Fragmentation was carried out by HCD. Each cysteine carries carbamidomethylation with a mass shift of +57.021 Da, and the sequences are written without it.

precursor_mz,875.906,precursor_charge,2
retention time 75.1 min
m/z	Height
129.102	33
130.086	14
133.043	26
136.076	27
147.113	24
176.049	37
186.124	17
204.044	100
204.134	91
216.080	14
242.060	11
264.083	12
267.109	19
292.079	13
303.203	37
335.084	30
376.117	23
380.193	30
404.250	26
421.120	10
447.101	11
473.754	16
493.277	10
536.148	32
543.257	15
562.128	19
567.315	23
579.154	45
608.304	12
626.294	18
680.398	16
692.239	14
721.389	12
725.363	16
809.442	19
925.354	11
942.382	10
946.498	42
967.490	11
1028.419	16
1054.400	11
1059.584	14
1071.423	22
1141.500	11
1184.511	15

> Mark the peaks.
- 147.113: y1
- 204.134: y2
- 303.203: y3
- 404.250: y4
- 567.315: y5
- 680.398: y6
- 809.442: y7
- 946.498: y8
- 473.754: y8^2
- 1059.584: y9
- 204.044: b1
- 335.084: b2
- 579.154: b4
- 692.239: b5
- 942.382: b7
- 1071.423: b8
- 1184.511: b9
- 129.102: y1-H2O
- 130.086: y1-NH3
- 186.124: y2-H2O
- 176.049: a1
- 267.109: internal HE
- 376.117: internal MED
- 380.193: internal IHE
- 493.277: internal LIHE
- 543.257: internal HEIY
- 133.043: imm. C(cam)
- 136.076: imm. Y

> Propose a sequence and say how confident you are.
(carb)-CMEDLIHEIYTVGK (90%)